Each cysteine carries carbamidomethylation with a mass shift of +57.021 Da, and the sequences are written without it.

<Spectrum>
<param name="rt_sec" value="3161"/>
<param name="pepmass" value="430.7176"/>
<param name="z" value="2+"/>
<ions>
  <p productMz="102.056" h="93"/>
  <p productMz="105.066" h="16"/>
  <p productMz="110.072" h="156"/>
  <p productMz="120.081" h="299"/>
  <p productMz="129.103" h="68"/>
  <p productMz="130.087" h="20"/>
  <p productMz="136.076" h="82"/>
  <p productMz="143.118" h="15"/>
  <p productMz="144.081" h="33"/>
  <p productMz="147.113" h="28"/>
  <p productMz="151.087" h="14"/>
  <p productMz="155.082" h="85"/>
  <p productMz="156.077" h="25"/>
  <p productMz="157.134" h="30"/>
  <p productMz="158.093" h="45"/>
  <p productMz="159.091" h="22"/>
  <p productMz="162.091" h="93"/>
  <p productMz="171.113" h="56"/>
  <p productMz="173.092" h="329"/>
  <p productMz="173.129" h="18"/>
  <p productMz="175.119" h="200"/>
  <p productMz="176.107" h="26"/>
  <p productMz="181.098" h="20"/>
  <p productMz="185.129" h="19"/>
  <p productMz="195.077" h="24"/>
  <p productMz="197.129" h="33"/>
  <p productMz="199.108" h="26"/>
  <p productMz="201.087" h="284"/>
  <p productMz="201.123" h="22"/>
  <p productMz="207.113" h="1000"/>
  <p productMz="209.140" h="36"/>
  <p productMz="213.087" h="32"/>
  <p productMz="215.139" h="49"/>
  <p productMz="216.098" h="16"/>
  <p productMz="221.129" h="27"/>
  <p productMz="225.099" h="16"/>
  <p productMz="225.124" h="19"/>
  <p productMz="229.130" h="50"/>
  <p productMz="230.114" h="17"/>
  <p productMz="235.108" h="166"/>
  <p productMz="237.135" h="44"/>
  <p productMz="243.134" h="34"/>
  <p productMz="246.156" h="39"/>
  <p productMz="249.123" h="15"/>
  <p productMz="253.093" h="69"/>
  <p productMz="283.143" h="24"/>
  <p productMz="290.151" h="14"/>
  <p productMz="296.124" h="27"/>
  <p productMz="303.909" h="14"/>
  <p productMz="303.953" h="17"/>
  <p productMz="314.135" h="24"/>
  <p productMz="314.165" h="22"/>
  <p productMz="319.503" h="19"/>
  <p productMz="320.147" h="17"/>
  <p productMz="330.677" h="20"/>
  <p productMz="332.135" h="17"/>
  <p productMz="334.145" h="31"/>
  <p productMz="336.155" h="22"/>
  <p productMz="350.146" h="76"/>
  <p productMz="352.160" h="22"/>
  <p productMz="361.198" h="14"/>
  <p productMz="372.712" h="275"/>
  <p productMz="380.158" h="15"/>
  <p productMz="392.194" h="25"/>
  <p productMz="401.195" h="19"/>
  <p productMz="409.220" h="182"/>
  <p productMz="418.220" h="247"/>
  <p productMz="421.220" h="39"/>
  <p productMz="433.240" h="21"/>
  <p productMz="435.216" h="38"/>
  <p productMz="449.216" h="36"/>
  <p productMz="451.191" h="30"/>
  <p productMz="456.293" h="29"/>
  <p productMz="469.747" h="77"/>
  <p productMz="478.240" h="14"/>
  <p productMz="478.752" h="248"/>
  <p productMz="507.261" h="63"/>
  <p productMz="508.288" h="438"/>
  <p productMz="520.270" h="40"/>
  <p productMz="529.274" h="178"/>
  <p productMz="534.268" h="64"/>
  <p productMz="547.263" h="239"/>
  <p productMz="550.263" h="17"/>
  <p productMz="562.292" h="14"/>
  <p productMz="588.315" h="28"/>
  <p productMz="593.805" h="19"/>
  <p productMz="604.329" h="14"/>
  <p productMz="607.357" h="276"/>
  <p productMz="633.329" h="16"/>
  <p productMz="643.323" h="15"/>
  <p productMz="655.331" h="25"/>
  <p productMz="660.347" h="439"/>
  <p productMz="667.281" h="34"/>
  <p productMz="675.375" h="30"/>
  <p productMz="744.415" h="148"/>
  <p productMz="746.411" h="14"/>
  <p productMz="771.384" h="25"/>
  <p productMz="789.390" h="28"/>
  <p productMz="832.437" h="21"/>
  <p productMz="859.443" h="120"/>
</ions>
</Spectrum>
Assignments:
* 102.056 = Imm-E
* 158.093 = y_1-17
* 159.091 = Imm-W
* 173.092 = a_2
* 175.119 = y_1
* 201.087 = b_2
* 330.677 = y_5(2+)
* 361.198 = y_2
* 401.195 = y_3-17
* 418.220 = y_3
* 547.263 = y_4
* 643.323 = y_5-17
* 660.347 = y_5
* 771.384 = y_6-18
* 789.390 = y_6
ID: AELEGWR [secure]
Modified residues: none; Elemental formula: C38H57N11O12; Calculated mass: 859.4188 Da; Precursor error: +2.1 ppm; Cleavages seen: 6 of 6; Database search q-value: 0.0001; From protein: Sarcolemmal membrane-associated protein (Slmap, Q3URD3); Organism: Mus musculus; Neutral mass: 859.421 Da; Order taken from the database: none
Likely co-fragmented peptide: SFTPDHVVYAR, charge 3, m/z 431.22; its peaks: b_2 235.108, y_2 246.156, b_3 336.155, y_3 409.220, y_4 508.288, y_5 607.357, y_6 744.415, y_7 859.443

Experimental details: The sample comes from Mus musculus. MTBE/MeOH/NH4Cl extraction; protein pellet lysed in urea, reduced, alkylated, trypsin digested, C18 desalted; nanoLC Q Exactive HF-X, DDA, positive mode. Experimental condition: genotype: wild type; health: healthy. The protease here was trypsin. Precursors were fragmented using HCD; instrument: Q Exactive HF-X.